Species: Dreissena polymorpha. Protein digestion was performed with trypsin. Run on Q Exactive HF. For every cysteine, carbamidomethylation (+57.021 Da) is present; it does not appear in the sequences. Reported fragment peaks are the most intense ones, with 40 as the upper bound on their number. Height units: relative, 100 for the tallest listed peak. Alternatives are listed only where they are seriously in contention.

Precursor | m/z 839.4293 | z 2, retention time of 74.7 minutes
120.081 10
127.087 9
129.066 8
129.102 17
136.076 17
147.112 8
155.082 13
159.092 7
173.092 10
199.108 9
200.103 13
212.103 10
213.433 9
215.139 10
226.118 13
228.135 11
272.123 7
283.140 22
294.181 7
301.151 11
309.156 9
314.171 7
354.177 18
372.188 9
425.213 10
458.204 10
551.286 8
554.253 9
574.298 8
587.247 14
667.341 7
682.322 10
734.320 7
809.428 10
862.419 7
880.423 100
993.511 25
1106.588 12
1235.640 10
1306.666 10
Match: GAATAAELIPTMQEFK
Probability correct: 99%
Modified residues: none; Theoretical neutral mass: 1676.8444 Da; Explained intensity: 79%; Cleavages seen: 12 of 15; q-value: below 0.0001; Measured neutral mass: 1676.844 Da; Residues whose order the peaks leave open: G1-A2, P10-T11, Q13-E14
Fragment matches: 120.081 -> imm. F, 129.066 -> b2, 129.102 -> y1-H2O, 147.112 -> y1, 155.082 -> AT-H2O internal, 173.092 -> AT internal, 199.108 -> PT internal, 200.103 -> b3, 272.123 -> AAE internal, 283.140 -> b4-H2O, 294.181 -> y2, 301.151 -> b4, 314.171 -> AEL internal, 354.177 -> b5-H2O, 372.188 -> b5, 425.213 -> b6-H2O, 458.204 -> PTMQ internal, 551.286 -> y4, 554.253 -> b7-H2O, 587.247 -> PTMQE internal, 667.341 -> b8-H2O, 682.322 -> y5, 734.320 -> PTMQEF internal, 862.419 -> y7-H2O, 880.423 -> y7, 993.511 -> y8, 1106.588 -> y9, 1235.640 -> y10, 1306.666 -> y11